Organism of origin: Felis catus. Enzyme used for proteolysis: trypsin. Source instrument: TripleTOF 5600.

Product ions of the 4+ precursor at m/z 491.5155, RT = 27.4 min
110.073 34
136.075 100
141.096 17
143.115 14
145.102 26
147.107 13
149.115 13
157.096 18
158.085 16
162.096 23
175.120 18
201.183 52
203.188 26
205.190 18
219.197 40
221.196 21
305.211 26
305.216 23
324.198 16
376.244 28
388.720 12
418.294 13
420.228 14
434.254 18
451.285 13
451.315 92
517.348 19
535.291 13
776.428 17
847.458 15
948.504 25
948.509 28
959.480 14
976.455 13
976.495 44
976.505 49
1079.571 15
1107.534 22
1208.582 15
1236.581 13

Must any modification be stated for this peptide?
Yes, it carries an iTRAQ 8-plex tag on the N-terminus and an iTRAQ 8-plex tag on K11.

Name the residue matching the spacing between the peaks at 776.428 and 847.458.
Between the peaks lies a gap of 71.030, matching alanine (A), for which the residue mass is 71.037.

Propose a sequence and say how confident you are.
(itraq8)-ARDEAEMEYLK(itraq8), probability 99%

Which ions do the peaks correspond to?
- 136.075: immonium Y
- 451.315: y1
- 976.505: b6
- 376.244: b1
- 305.211: tag ion
- 948.504: a6
- 1107.534: b7
- 776.428: b4
- 324.198: b3²⁺
- 847.458: b5
- 1208.582: a8
- 959.480: b6-NH3
- 1236.581: b8
- 388.720: b4²⁺

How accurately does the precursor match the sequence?
With a calculated m/z of 491.5158, the error comes to -0.7 ppm.